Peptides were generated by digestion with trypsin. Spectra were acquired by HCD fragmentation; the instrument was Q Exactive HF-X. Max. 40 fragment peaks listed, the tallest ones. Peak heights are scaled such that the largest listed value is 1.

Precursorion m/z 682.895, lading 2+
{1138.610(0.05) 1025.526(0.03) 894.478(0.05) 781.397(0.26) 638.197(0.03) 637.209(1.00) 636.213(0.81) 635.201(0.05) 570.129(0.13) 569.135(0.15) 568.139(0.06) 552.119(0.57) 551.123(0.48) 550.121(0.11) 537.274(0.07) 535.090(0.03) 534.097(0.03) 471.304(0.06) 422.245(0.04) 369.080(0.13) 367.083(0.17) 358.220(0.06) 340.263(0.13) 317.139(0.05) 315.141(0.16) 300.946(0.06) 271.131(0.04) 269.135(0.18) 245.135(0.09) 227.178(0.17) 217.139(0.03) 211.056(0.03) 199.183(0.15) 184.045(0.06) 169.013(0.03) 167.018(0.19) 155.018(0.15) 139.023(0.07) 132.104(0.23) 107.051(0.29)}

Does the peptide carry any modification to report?
Modified: yes (deamidation on N8).

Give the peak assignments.
y4+ at 422.245 | y5+ at 537.274 | y7+ at 781.397 | y8+ at 894.478 | y9+ at 1025.526 | y10+ at 1138.610 | b2+ at 227.178 | b3+ at 340.263 | b4+ at 471.304 | a2+ at 199.183

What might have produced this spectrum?
IILMIPFN[Deamidated]GAFK 98%

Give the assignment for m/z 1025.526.
The peak at m/z 1025.526 is assigned to y9+, which represents the last 9 residues (MIPFNGAFK), charge 1+.